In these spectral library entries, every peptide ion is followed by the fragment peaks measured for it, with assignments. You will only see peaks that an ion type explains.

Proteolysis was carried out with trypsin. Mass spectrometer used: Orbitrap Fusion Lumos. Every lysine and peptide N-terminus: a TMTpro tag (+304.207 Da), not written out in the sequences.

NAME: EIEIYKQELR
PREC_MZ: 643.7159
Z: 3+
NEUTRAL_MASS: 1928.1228
175.119(65) y1
271.176(18) y2-NH3
288.203(98) y2
305.214(21) whole tag
406.263(11) a1
417.246(10) y3
434.257(56) b1
545.302(14) y4
547.340(36) b2
627.382(33) y7^2
638.043(18) parent-NH3^3
676.385(100) b3
692.920(35) b6^2
748.442(31) y9^2
756.950(17) b7^2
789.465(41) b4
821.469(58) b8^2
952.532(20) b5
977.598(13) y5
1123.645(8) y6-NH3
1140.672(22) y6
1253.755(19) y7
1382.796(26) y8
1495.885(16) y9
Probability: 99%

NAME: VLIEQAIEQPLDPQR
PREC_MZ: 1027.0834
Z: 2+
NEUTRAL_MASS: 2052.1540
175.119(5) y1
305.214(2) whole tag
376.289(5) a1
382.218(2) y3-H2O
383.203(5) y3-NH3
400.230(100) y3
404.283(22) b1
498.232(2) y4-NH3
515.257(2) y4
517.366(17) b2
630.451(13) b3
725.392(7) y6
759.491(9) b4
836.426(2) y7-NH3
853.451(5) y7
887.552(6) b5
958.593(11) b6
982.494(4) y8
1071.675(6) b7
1095.578(4) y9
1166.617(5) y10
1200.720(8) b8
1294.671(5) y11
1328.769(9) b9
1423.713(7) y12
1536.790(5) y13
1649.894(10) y14
1653.933(5) b12
Probability: 99%

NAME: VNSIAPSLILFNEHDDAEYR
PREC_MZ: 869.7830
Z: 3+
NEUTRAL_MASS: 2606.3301
238.118(5) int APS-H2O
256.129(5) int APS
280.165(16) int PSL-H2O
298.176(10) int PSL
305.215(7) whole tag
338.181(21) y2
404.283(13) b1
411.261(5) int PSLI
453.191(8) y7^2
518.327(6) b2
538.261(25) y4
574.733(6) y9^2
587.346(6) b3-H2O
605.357(41) b3
648.264(6) y10^2
653.287(20) y5
690.447(7) a4
700.429(5) b4-H2O
704.810(4) y11^2
718.442(42) b4
768.315(13) y6
789.479(100) b5
905.373(20) y7
955.560(13) b7-H2O
973.560(12) b7
1034.419(9) y8
1086.647(12) b8
1148.455(22) y9
1199.724(6) b9
1295.528(29) y10
1408.607(20) y11
1521.689(9) y12
1818.858(6) y15
1819.864(9) y15 isotope
Probability: 99%

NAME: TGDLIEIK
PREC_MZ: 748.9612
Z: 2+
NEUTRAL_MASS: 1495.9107
305.213(28) whole tag
406.263(25) b1
451.319(93) y1
564.403(55) y2
578.310(100) b3
675.434(10) y3-H2O
691.392(69) b4
693.447(59) y3
739.956(18) parent-H2O^2
776.482(16) a5
804.477(70) b5
806.528(20) y4
919.615(35) y5
933.515(88) b6
1046.603(50) b7
1091.666(16) y7
Probability: 99%